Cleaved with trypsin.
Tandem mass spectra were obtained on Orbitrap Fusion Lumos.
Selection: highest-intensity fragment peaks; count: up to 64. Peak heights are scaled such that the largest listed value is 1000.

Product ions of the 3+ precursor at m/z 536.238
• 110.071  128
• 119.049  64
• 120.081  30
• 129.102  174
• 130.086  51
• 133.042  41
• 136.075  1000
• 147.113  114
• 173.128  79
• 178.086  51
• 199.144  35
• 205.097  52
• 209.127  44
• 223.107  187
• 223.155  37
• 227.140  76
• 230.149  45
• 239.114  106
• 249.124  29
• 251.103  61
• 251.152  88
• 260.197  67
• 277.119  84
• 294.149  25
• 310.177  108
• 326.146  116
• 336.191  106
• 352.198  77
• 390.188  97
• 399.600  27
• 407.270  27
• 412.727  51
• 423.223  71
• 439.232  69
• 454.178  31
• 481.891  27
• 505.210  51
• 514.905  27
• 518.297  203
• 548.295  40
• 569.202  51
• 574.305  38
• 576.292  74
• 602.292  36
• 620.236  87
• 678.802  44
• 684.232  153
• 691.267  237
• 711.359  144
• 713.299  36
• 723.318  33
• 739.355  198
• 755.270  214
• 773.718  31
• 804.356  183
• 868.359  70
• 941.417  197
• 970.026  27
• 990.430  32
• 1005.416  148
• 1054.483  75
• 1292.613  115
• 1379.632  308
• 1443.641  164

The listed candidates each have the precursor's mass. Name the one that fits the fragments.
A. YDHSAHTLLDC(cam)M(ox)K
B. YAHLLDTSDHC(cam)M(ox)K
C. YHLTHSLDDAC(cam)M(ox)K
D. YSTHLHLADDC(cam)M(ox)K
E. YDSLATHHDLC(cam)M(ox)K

Chosen: D (YSTHLHLADDC(cam)M(ox)K). Counting the matched b and y ions gives 5 for A, 4 for B, 7 for C, 13 for D and 4 for E.

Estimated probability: 0.99
Identified fragments: 147.11: y1 | 294.15: y2 | 454.18: y3 | 569.20: y4 | 684.23: y5 | 755.27: y6 | 868.36: y7 | 1005.42: y8 | 678.80: y11++ | 1443.64: y12 | 251.10: b2 | 602.29: b5 | 739.36: b6 | 129.10: y1-H2O | 130.09: y1-NH3 | 230.15: y2-CH4SO | 277.12: y2-NH3 | 505.21: y4-CH4SO | 620.24: y5-CH4SO | 691.27: y6-CH4SO | 804.36: y7-CH4SO | 941.42: y8-CH4SO | 1292.61: y11-CH4SO | 1379.63: y12-CH4SO | 223.11: a2 | 711.36: a6 | 514.91: parent-CH4SO+++ | 223.16: int HL-CO | 239.11: int TH | 251.15: int HL | 326.15: int STH | 352.20: int THL | 439.23: int STHL | 110.07: H immonium | 133.04: C(cam) immonium | 136.08: Y immonium